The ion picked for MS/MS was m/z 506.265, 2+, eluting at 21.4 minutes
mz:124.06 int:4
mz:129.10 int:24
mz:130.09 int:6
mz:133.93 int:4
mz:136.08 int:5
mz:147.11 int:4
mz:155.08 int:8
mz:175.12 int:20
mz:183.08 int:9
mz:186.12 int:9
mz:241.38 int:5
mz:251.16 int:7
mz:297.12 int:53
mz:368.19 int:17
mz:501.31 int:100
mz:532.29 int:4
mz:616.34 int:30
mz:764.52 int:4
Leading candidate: (pyro)-QANVDPTKR 0.99
Calculated mass: 1010.5145 Da
Intensity explained: 72%
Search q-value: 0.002
Neutral mass: 1010.515 Da
Residues whose order the peaks leave open: Q1-A2, P6-K8
Assigned peaks: 155.08 is a2, 175.12 is y1, 183.08 is b2, 251.16 is y4 2+, 297.12 is b3, 501.31 is y4, 616.34 is y5

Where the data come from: The sample derives from Plasmodium falciparum 3D7. Sample conditions: material: infected red blood cells, mid-trophozoite stage; genotype: PTP7-GFP endogenous tag; treatment: GFP-Trap pull-down of PTP7-GFP; time: mid-trophozoite stage; medium: RPMI 1640 with human serum and AlbuMAX II, human red blood cells; extract: co-immunoprecipitation eluate (GFP-Trap). Proteins were digested with trypsin. Acquisition instrument: Q Exactive HF.